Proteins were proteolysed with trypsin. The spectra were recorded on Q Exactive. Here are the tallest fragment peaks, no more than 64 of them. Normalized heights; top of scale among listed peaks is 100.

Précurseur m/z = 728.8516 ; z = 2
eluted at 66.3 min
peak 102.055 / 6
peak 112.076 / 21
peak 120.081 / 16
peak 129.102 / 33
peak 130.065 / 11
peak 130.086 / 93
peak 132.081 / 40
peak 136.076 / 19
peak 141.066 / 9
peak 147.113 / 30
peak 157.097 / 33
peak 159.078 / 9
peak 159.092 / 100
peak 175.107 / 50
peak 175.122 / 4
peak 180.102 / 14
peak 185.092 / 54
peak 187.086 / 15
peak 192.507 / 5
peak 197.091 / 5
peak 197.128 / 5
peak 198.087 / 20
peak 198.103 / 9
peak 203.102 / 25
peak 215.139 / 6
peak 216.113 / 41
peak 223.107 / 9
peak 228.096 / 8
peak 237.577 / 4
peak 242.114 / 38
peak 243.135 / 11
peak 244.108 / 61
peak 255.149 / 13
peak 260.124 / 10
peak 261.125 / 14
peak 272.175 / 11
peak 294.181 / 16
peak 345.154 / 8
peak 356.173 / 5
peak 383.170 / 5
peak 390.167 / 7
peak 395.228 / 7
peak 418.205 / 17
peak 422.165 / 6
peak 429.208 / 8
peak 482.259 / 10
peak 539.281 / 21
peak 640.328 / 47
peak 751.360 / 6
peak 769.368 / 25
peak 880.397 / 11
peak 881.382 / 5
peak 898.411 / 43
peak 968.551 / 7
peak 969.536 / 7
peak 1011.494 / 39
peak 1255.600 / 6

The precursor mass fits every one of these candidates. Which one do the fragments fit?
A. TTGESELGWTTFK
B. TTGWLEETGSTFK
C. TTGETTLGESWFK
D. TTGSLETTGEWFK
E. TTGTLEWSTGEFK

Answer: B, TTGWLEETGSTFK.

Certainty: 99%
Matched peaks: {"imm E": 102.06, "imm F": 120.08, "y1-H2O": 129.10, "y1-NH3": 130.09, "y1": 147.11, "imm W": 159.09, "a2": 175.11, "b2-H2O": 185.09, "b2": 203.10, "internal LE-CO": 215.14, "internal GW-CO": 216.11, "b3-H2O": 242.11, "internal LE": 243.14, "internal GW": 244.11, "b3": 260.12, "y2": 294.18, "internal TGW": 345.15, "y3": 395.23, "y4": 482.26, "y5": 539.28, "y6": 640.33, "y7-H2O": 751.36, "y7": 769.37, "y8-H2O": 880.40, "y8-NH3": 881.38, "y8": 898.41, "y9": 1011.49}